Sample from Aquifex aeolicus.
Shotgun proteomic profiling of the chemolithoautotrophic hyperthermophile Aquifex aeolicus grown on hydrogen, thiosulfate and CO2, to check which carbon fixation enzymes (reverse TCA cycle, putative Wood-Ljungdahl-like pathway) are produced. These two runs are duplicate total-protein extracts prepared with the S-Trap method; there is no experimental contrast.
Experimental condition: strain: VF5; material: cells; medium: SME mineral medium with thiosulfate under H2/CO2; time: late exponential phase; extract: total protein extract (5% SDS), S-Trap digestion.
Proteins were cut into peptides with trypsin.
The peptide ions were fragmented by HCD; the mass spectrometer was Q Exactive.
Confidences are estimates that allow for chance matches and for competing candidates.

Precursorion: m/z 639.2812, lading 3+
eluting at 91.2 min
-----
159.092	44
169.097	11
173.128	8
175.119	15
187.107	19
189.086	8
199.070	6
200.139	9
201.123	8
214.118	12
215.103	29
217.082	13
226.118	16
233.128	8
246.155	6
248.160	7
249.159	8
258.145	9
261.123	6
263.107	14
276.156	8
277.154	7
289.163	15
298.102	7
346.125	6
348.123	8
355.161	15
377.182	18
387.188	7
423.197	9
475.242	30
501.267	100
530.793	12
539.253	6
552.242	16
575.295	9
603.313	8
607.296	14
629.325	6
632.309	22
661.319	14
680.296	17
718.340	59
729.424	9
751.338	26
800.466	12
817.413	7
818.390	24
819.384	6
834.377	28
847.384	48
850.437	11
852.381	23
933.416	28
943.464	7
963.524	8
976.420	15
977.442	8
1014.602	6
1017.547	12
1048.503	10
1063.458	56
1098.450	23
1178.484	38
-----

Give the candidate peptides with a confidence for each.
1) GEVHEGAATMDWMPQEK, 0.99

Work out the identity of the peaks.
ion	m/z
imm(W)	159.09
a_3	258.15
y_2	276.16
int(TMD)	348.12
int(PQE)	355.16
y_3-NH3	387.19
b_4	423.20
y_4	501.27
b_5	552.24
y_5	632.31
b_7	680.30
b_8	751.34
y_6	818.39
b_9-H2O	834.38
b_9	852.38
y_7	933.42
b_11	1098.45

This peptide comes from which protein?
Elongation factor G (fusA, O66428), residues 41 to 57.

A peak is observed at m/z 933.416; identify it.
That's y_7 at m/z 933.416, in other words the last 7 residues (DWMPQEK), charge 1+.

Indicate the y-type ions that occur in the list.
y2, y4, y5, y6 and y7.

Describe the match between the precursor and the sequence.
The mass error is -1.2 ppm, as the calculated m/z is 639.2820.